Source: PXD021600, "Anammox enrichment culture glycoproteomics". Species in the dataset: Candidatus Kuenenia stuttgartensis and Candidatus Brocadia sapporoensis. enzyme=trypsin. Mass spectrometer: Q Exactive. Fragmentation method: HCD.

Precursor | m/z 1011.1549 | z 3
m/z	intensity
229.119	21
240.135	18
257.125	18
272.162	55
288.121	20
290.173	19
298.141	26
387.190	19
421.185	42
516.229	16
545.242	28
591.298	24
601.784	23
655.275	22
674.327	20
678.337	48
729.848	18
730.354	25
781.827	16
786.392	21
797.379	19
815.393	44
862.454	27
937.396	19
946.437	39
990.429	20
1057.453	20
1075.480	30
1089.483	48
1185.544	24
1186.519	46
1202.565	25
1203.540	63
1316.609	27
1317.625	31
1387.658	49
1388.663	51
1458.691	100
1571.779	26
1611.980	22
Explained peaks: int. AGQ (257.125), int. SEA (288.121), b3-H2O (298.141), b4 (387.190), b5 (516.229), b10²⁺ (545.242), b11²⁺ (601.784), b14²⁺ (729.848), b14²⁺ M+1 (730.354), b15²⁺ (786.392), b10 (1089.483), b11-NH3 (1185.544), b11 (1202.565), b14 (1458.691), b15 (1571.779)
Candidates, best first: {"VSEAEKNSEDLAGQIAALQEM[+15.9949]HSATEEK": "60%"}
Precursor neutral mass: 3030.443 Da